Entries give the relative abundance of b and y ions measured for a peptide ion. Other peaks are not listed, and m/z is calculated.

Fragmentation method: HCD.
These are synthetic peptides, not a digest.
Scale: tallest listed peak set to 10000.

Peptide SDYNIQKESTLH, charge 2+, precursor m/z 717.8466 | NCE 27
mz[156.077] = 10000 <y1>
mz[269.161] = 1250 <y2>
mz[366.130] = 1250 <b3>
mz[370.208] = 833 <y3>
mz[457.241] = 1666 <y4>
mz[480.173] = 2917 <b4>
mz[535.285] = 1666 <y9++>
mz[586.283] = 1666 <y5>
mz[593.257] = 2084 <b5>
mz[616.817] = 6250 <y10++>
mz[674.331] = 833 <y11++>
mz[714.378] = 2084 <y6>
mz[721.315] = 833 <b6>
mz[842.437] = 3333 <y7>
mz[955.521] = 1250 <y8>
mz[978.453] = 833 <b8>
mz[1069.564] = 833 <y9>
mz[1166.532] = 417 <b10>
mz[1279.616] = 2084 <b11>

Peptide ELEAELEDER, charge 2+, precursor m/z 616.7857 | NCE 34
mz[175.119] = 9272 <y1>
mz[243.134] = 5273 <b2>
mz[304.162] = 10000 <y2>
mz[372.177] = 545 <b3>
mz[419.188] = 1818 <y3>
mz[443.214] = 728 <b4>
mz[548.231] = 3274 <y4>
mz[661.315] = 8364 <y5>
mz[790.358] = 5093 <y6>
mz[861.395] = 9639 <y7>
mz[990.437] = 6909 <y8>

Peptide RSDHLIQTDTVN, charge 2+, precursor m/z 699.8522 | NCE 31
mz[133.061] = 3333 <y1>
mz[232.129] = 1875 <y2>
mz[333.177] = 625 <y3>
mz[359.167] = 1459 <b3>
mz[361.701] = 417 <b6++>
mz[425.730] = 3542 <b7++>
mz[476.254] = 1459 <b8++>
mz[496.226] = 1666 <b4>
mz[533.767] = 8540 <b9++>
mz[549.251] = 1042 <y5>
mz[584.291] = 10000 <b10++>
mz[609.310] = 3958 <b5>
mz[633.826] = 1666 <b11++>
mz[677.310] = 1042 <y6>
mz[722.394] = 8540 <b6>
mz[850.453] = 3750 <b7>
mz[951.501] = 833 <b8>
mz[1066.528] = 2500 <b9>
mz[1155.564] = 1459 <y10>
mz[1167.575] = 1666 <b10>
mz[1266.644] = 833 <b11>

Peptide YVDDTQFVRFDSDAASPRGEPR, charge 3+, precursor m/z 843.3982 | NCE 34
mz[175.119] = 1899 <y1>
mz[263.139] = 800 <b2>
mz[272.172] = 10000 <y2>
mz[356.198] = 300 <y6++>
mz[378.166] = 300 <b3>
mz[399.714] = 100 <y7++>
mz[458.236] = 400 <y4>
mz[470.752] = 6099 <y9++>
mz[571.781] = 1801 <y11++>
mz[594.241] = 100 <b5>
mz[702.829] = 300 <y13++>
mz[968.436] = 200 <b8>
mz[1035.979] = 200 <b18++>
mz[1064.490] = 200 <b19++>
mz[1124.537] = 500 <b9>
mz[1129.011] = 3601 <b20++>
mz[1133.528] = 300 <y20++>
mz[1386.632] = 900 <b11>
mz[1588.691] = 1100 <b13>